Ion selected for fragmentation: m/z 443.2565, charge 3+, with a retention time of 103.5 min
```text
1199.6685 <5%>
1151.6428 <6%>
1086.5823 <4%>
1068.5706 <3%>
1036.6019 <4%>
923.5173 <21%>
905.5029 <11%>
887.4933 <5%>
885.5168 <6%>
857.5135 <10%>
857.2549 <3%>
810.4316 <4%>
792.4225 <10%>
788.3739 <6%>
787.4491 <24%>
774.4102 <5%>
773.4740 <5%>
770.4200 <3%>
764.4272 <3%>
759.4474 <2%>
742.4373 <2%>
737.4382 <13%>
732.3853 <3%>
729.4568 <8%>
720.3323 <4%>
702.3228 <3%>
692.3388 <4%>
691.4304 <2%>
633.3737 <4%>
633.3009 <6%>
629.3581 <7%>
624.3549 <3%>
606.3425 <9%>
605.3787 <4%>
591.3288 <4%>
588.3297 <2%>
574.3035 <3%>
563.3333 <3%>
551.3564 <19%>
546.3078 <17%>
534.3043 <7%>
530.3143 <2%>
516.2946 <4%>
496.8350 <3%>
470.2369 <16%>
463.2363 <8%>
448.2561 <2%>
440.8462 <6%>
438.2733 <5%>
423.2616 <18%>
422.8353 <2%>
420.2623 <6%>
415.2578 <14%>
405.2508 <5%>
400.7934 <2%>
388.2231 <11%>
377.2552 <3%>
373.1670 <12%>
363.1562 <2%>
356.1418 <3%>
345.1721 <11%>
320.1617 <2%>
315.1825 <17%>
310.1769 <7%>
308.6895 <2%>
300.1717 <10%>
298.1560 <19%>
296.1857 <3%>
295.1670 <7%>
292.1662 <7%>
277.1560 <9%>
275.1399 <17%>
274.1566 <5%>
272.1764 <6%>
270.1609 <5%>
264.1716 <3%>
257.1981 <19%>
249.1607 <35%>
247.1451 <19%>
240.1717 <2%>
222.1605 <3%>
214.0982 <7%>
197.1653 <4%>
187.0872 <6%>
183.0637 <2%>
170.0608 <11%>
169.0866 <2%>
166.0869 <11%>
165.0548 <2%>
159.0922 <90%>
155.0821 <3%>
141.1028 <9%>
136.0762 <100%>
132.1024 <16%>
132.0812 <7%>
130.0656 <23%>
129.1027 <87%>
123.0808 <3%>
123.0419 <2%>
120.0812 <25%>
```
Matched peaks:
y1 +L: 132.1024
y2 +Y: 295.1670
y3 +K: 423.2616
y4 +K: 551.3564
y5 +W: 737.4382
y6 +W: 923.5173
y7 +L: 1036.6019
y8 +Y: 1199.6685
b2 +KY: 292.1662
b3 +L: 405.2508
b4 +W: 591.3288
b6 +WK: 905.5029
y2-18: 277.1560
b2-18: 274.1566
b2-17: 275.1399
b3-17: 388.2231
b4-17: 574.3035
b6-18: 887.4933
a2: 264.1716
a3: 377.2552
a4: 563.3333
int(KKY): 420.2623
int(YLW): 463.2363
int(WKKY): 606.3425
int(WWKK): 629.3581
Imm-Y: 136.0762
Imm-W: 159.0922
Match: KYLWWKKYL (high)
Chemical formula: C70H98N14O12
Monoisotopic mass: 1326.7489 Da
Precursor mass error: -0.9 ppm
Matched intensity: 40%
Bonds covered: 8 of 8
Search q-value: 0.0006
Observed mass: 1326.748 Da
Residues whose order the peaks leave open: none

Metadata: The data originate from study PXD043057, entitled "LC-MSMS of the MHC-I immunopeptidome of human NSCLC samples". Organism: Homo sapiens. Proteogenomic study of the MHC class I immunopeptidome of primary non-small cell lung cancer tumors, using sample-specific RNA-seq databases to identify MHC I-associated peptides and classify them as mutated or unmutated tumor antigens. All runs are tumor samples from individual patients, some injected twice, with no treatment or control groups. Experimental condition: material: lung tumor tissue; clinical group: non-small cell lung carcinoma; extract: MHC class I immunoprecipitation (W6/32), eluted peptides. The peptides were not produced by a protease digestion step. Analysis was carried out on orbitrap.